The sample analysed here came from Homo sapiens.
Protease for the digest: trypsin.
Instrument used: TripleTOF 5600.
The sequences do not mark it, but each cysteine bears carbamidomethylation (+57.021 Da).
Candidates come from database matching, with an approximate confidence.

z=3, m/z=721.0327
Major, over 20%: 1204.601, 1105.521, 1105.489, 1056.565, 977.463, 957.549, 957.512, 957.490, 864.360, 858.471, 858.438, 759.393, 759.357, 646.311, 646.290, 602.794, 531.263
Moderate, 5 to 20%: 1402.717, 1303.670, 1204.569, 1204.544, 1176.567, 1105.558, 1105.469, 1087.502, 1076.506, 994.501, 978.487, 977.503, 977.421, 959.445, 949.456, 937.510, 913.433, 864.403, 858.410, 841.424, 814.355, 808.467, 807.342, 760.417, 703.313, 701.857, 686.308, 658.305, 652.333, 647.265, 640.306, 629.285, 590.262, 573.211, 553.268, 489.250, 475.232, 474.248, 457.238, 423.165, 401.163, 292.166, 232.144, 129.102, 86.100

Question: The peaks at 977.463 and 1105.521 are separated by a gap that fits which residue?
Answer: The interval measures 128.058 and matches glutamine (Q), residue mass 128.059.

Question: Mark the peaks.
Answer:
232.14 y2 +GR
474.25 y4 +NQ
531.26 y5 +G
646.29 y6 +D
858.44 y8 +VI
957.51 y9 +V
1056.57 y10 +V
292.17 b2 +KY
807.34 b7
864.36 b8 +G
977.46 b9 +I
1105.52 b10 +Q
553.27 b10^2
1204.57 b11 +V
602.79 b11^2
1303.67 b12 +V
652.33 b12^2
1402.72 b13 +V
701.86 b13^2
841.42 y8-NH3
959.45 b9-H2O
1087.50 b10-H2O
949.46 a9
401.16 internal PSSE
573.21 internal PSSEDG

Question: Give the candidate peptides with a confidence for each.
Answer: {"KYPSSEDGIQVVVIDGNQGR": 0.99}

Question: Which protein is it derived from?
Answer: Cell migration-inducing and hyaluronan-binding protein (CEMIP, Q8WUJ3), residues 1238 to 1257.